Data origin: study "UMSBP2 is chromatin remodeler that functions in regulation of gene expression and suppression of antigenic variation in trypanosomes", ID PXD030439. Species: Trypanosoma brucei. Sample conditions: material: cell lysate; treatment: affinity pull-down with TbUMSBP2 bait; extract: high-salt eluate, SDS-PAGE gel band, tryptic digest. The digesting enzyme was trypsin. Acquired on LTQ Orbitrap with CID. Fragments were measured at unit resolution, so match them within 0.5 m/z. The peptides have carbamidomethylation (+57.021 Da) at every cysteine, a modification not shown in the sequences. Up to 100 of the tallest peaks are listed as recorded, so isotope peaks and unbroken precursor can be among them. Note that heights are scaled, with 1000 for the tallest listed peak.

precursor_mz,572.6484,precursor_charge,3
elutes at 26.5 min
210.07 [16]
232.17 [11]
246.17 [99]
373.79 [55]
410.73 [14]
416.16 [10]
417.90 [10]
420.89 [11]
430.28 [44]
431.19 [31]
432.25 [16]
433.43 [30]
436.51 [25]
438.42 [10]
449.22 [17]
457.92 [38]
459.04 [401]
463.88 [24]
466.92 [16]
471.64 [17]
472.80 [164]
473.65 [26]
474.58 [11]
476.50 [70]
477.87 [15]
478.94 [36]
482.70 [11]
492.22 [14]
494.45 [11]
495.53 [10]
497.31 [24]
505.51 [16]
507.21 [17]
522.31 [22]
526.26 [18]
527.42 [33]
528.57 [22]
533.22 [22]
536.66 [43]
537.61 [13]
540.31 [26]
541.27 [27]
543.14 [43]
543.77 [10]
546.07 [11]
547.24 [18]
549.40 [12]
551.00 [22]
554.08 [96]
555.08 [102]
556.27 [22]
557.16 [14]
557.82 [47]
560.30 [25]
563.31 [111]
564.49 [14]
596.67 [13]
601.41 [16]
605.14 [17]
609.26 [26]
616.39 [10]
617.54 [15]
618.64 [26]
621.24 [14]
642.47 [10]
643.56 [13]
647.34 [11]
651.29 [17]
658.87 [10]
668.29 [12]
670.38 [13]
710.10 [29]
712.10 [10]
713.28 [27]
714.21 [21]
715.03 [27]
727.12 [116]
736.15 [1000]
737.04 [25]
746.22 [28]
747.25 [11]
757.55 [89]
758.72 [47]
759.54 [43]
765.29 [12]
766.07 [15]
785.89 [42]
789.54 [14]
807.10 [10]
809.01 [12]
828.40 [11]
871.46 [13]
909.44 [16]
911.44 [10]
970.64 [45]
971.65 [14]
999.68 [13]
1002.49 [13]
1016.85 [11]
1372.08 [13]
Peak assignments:
246.17  y(2)
373.79  y(6)^2+
436.51  b(8)^2+
459.04  y(8)^2+
543.14  y(10)^2+
554.08  b(10)^2+
609.26  y(5)
727.12  b(13)-H2O^2+
736.15  b(13)^2+
746.22  y(6)
747.25  y(6) isotope
970.64  b(9)
971.65  b(9) isotope
Shortlist:
1) VVNRYPAAVHTFDVK - 0.99
Mods: none
Molecular formula: C79H122N22O21
Theoretical neutral mass: 1714.9155 Da
Precursor error: +4.6 ppm
Bonds covered: 6 of 14
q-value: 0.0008
From protein: Isopentenyl-diphosphate delta-isomerase, putative (Tb09.211.0700, Q38E87)
Protein positions: 109-123
Neutral mass: 1714.923 Da